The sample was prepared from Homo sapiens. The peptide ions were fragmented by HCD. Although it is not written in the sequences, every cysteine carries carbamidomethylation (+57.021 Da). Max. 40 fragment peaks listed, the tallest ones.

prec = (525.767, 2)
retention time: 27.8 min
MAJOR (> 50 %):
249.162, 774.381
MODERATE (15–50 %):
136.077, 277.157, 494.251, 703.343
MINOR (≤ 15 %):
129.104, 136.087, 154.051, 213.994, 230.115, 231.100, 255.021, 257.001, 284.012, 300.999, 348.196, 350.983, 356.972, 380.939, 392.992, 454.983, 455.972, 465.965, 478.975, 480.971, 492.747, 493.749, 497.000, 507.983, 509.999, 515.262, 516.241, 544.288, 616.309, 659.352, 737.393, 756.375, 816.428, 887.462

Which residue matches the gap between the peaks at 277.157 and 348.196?
For a gap of 71.039, the match is alanine (A), with residue mass 71.037.

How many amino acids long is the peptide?
It contains 9 residues.

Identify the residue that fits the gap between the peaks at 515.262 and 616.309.
Subtraction gives 101.047, which matches the residue mass of threonine (T) (101.048).

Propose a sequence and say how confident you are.
YIASTQRPD
Conf.: confident, 99%

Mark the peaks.
136.077: imm(Y); 230.115: int. TQ; 231.100: y2; 249.162: a2; 277.157: b2; 348.196: b3; 515.262: y4; 616.309: y5; 703.343: y6; 756.375: y7-H2O; 774.381: y7; 887.462: y8

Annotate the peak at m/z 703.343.
The signal at m/z 703.343 corresponds to y6, namely the last 6 residues (STQRPD), charge 1+.

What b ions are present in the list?
b2 and b3.